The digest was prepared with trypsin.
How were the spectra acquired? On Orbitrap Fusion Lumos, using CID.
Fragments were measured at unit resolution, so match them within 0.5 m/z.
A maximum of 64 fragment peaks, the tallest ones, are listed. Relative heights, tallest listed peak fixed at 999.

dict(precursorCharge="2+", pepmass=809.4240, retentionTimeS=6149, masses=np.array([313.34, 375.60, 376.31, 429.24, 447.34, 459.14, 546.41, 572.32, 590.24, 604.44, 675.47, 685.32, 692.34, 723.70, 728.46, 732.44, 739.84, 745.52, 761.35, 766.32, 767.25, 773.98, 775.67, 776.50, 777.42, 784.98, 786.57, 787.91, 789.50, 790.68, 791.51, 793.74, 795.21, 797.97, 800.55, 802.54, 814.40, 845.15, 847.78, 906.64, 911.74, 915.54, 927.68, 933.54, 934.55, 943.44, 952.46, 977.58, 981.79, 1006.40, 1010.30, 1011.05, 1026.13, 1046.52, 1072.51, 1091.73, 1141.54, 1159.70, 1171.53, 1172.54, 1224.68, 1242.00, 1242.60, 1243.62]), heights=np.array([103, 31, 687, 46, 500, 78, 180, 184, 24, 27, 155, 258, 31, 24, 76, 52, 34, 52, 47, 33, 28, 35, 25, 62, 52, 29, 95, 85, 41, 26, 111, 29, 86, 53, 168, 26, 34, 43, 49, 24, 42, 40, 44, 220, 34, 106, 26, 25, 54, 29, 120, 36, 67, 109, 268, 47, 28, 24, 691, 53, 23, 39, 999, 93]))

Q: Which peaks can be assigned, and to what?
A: 459.14 (y3) | 546.41 (y4) | 675.47 (y5) | 933.54 (y7) | 1046.52 (y8) | 572.32 (b4) | 685.32 (b5) | 814.40 (b6) | 943.44 (b7) | 1072.51 (b8) | 1159.70 (b9) | 1171.53 (y10-NH3) | 1141.54 (b9-H2O) | 786.57 (a6 or y6-H2O) | 800.55 (prec-H2O^2) | 934.55 (y7 iso1) | 1172.54 (y10-NH3 iso1)

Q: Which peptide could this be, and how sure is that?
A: [+229.1629]-AEAALEEESRQR
Confidence: probable

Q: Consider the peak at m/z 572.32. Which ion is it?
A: That peak, m/z 572.32, is b4: the first 4 residues (AEAA), charge 1+.

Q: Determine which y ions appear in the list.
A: y3, y4, y5, y7 and y8.

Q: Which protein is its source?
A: SWI/SNF-related matrix-associated actin-dependent regulator of chromatin subfamily E member 1 (SMARCE1, Q969G3), residues 149 to 160.

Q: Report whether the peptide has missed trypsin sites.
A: Cleavage did not occur after R10; the total is 1.